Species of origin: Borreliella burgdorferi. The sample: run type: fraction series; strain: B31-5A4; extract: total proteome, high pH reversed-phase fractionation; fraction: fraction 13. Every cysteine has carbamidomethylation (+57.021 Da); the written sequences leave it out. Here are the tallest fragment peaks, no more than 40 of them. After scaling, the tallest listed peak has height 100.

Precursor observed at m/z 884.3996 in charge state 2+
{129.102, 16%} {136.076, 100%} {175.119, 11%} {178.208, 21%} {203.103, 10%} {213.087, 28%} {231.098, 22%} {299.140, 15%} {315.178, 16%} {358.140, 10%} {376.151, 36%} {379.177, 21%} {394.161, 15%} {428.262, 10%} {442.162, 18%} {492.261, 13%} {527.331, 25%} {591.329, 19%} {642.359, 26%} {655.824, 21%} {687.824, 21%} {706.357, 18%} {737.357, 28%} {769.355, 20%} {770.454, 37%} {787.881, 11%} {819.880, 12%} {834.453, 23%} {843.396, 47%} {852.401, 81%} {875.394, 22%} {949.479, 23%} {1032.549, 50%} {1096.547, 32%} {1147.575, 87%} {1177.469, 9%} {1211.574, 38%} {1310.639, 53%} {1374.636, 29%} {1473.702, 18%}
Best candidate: ETYYDFDKDVIGM[+15.9949]R (prob. 99%)
Mods: oxidation on M13; Intensity explained: 90%; Measured neutral mass: 1766.785 Da; Order not shown by the fragments: G12-M13
Peak annotations: 136.076 -> immonium Y | 175.119 -> y1 | 203.103 -> a2 | 213.087 -> b2-H2O | 231.098 -> b2 | 315.178 -> y3-CH4SO | 376.151 -> b3-H2O | 379.177 -> y3 | 394.161 -> b3 | 428.262 -> y4-CH4SO | 442.162 -> YYD internal | 492.261 -> y4 | 527.331 -> y5-CH4SO | 591.329 -> y5 | 642.359 -> y6-CH4SO | 655.824 -> y11-CH4SO 2+ | 687.824 -> y11 2+ | 706.357 -> y6 | 737.357 -> y12-CH4SO 2+ | 769.355 -> y12 2+ | 770.454 -> y7-CH4SO | 787.881 -> y13-CH4SO 2+ | 819.880 -> y13 2+ | 834.453 -> y7 | 852.401 -> p-CH4SO 2+ | 875.394 -> p-H2O 2+ | 949.479 -> y8 | 1032.549 -> y9-CH4SO | 1096.547 -> y9 | 1147.575 -> y10-CH4SO | 1177.469 -> b9 | 1211.574 -> y10 | 1310.639 -> y11-CH4SO | 1374.636 -> y11 | 1473.702 -> y12-CH4SO